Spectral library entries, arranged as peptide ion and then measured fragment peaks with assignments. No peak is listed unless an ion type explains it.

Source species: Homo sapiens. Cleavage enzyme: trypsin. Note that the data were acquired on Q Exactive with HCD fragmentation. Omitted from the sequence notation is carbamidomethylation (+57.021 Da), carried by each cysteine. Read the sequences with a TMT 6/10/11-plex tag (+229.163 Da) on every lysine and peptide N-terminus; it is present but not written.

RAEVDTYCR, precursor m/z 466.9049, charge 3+
133.043 15 imm(C(cam))
136.076 48 imm(Y)
158.093 13 y(1)-NH3
175.119 35 y(1)
193.639 19 b(1)(2+)
230.170 33 whole tag
293.679 38 b(3)(2+)
318.123 26 y(2)-NH3
335.150 21 y(2)
343.214 3 b(4)(2+)
400.727 100 b(5)(2+)
440.282 35 b(2)-NH3
442.246 13 b(6)-H2O(2+)
451.251 22 b(6)(2+)
481.188 8 y(3)-NH3
498.213 25 y(3)
532.783 8 b(7)(2+)
569.325 48 b(3)-NH3
586.352 4 b(3)
599.261 56 y(4)
668.392 4 b(4)-NH3
685.419 3 b(4)
696.276 4 y(5)-H2O
714.288 33 y(5)
783.420 9 b(5)-NH3
800.449 13 b(5)
813.354 9 y(6)
884.467 4 b(6)-NH3
901.491 6 b(6)
Estimated probability: 99%

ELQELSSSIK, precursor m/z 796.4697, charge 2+
230.170 100 whole tag
331.218 23 a(1)
359.213 57 b(1)
376.275 93 y(1)
444.301 9 a(2)
472.296 30 b(2)
489.360 17 y(2)
576.391 12 y(3)
600.354 30 b(3)
663.425 14 y(4)
701.403 10 a(4)
729.397 33 b(4)
750.456 23 y(5)
787.463 10 parent-H2O(2+)
787.955 8 parent-NH3(2+)
842.480 18 b(5)
863.540 18 y(6)
929.514 10 b(6)
992.587 11 y(7)
1016.545 7 b(7)
1085.574 10 b(8)-H2O
1103.576 10 b(8)
1120.642 10 y(8)
1233.720 12 y(9)
Estimated probability: 99%

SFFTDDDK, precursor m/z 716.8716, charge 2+
120.081 4 imm(F)
230.170 100 whole tag
249.123 1 internal FT
289.207 14 a(1)
317.202 40 b(1)
359.249 2 y(1)-NH3
376.275 68 y(1)
436.276 16 a(2)
464.271 27 b(2)
473.290 1 y(2)-H2O
491.303 40 y(2)
583.344 16 a(3)
606.329 28 y(3)
611.338 21 b(3)
684.394 2 a(4)
694.372 1 b(4)-H2O
707.866 8 parent-H2O(2+)
712.389 9 b(4)
721.359 9 y(4)
822.405 15 y(5)
827.413 29 b(5)
942.440 19 b(6)
969.469 12 y(6)
1057.467 25 b(7)
1116.541 7 y(7)
Estimated probability: 99%

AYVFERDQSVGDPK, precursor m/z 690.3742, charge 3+
120.081 4 imm(F)
136.076 4 imm(Y)
230.170 47 whole tag
273.211 7 a(1)
301.207 10 b(1)
376.275 14 y(1)
436.274 2 a(2)
464.270 10 b(2)
473.328 100 y(2)
498.281 4 b(6)(2+)
535.344 2 a(3)
547.280 1 b(7)-NH3(2+)
555.792 6 b(7)(2+)
563.338 15 b(3)
615.835 1 y(9)(2+)
645.378 4 y(4)
663.337 1 b(9)(2+)
710.408 10 b(4)
741.380 4 b(11)(2+)
744.446 2 y(5)
789.892 2 b(12)-H2O(2+)
798.895 59 b(12)(2+)
839.452 9 b(5)
978.529 3 b(6)-NH3
1093.550 7 b(7)-NH3
1596.775 7 b(12)
Estimated probability: 99%

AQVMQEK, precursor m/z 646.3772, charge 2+
230.170 100 whole tag
273.212 15 a(1)
301.208 32 b(1)
376.276 31 y(1)
401.271 11 a(2)
429.266 53 b(2)
500.340 11 a(3)
505.319 13 y(2)
528.335 35 b(3)
616.350 9 y(3)-NH3
633.378 13 y(3)
637.861 5 parent-NH3(2+)
659.374 16 b(4)
764.414 20 y(4)
787.433 17 b(5)
863.485 12 y(5)
916.475 13 b(6)
Estimated probability: 99%

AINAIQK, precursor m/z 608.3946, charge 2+
186.088 2 internal NA
230.170 100 whole tag
273.212 26 a(1)
299.171 8 internal INA
301.207 56 b(1)
376.275 37 y(1)
386.296 14 a(2)
414.291 24 b(2)
486.324 2 y(2)-H2O
487.307 9 y(2)-NH3
504.334 34 y(2)
528.334 36 b(3)
571.377 14 a(4)
599.371 53 b(4)
599.882 14 parent-NH3(2+)
617.420 22 y(3)
684.461 6 a(5)
688.455 13 y(4)
712.456 27 b(5)
785.469 3 y(5)-NH3
802.497 26 y(5)
812.515 2 a(6)
840.512 12 b(6)
915.581 15 y(6)
Estimated probability: 99%